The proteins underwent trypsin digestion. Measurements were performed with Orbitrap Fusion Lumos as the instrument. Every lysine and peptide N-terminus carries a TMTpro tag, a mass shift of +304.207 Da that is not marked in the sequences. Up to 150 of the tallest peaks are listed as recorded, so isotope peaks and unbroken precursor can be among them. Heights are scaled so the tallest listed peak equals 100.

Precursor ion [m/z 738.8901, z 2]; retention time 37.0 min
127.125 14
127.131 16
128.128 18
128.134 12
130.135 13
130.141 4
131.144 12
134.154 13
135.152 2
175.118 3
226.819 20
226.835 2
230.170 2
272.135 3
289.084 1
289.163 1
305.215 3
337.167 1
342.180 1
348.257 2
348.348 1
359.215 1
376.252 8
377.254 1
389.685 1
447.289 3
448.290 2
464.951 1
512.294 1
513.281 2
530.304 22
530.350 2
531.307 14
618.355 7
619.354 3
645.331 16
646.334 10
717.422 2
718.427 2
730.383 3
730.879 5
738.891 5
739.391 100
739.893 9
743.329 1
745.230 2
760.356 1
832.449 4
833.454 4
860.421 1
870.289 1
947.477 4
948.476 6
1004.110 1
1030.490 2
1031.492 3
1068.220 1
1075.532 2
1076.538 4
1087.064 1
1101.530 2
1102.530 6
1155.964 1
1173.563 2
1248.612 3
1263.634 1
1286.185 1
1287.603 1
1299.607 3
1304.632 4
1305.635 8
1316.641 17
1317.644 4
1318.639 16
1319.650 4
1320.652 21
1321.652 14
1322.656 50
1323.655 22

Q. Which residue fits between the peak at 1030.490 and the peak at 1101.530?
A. Gap 71.040: alanine (A), residue mass 71.037.

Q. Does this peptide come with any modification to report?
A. Nope.

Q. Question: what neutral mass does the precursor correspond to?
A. (m/z − 1.00728) × 2 = 1475.766 Da.

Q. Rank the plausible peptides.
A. AAGNVDDQINR (confidence 99%)

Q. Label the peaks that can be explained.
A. 127.13 tag reporter, 127.13 tag reporter, 128.13 tag reporter, 128.13 tag reporter, 130.14 tag reporter, 130.14 tag reporter, 131.14 tag reporter, 134.15 tag reporter, 135.15 tag reporter, 175.12 y1, 272.14 y2-17, 289.16 y2, 305.22 intact tag, 342.18 int. AGNV, 348.26 a1, 376.25 b1, 377.25 b1 isotope, 447.29 b2, 448.29 b2 isotope, 512.29 y4-18, 513.28 y4-17, 530.30 y4, 531.31 y4 isotope, 618.36 b4, 619.35 b4 isotope, 645.33 y5, 646.33 y5 isotope, 717.42 b5, 718.43 b5 isotope, 730.38 prec-17^2+, 738.89 prec^2+, 743.33 y6-17, 760.36 y6, 832.45 b6, 833.45 b6 isotope, 947.48 b7, 1030.49 y9, 1075.53 b8, 1101.53 y10

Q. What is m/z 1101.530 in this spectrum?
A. That peak, m/z 1101.530, is y10: the last 10 residues (AGNVDDQINR), charge 1+.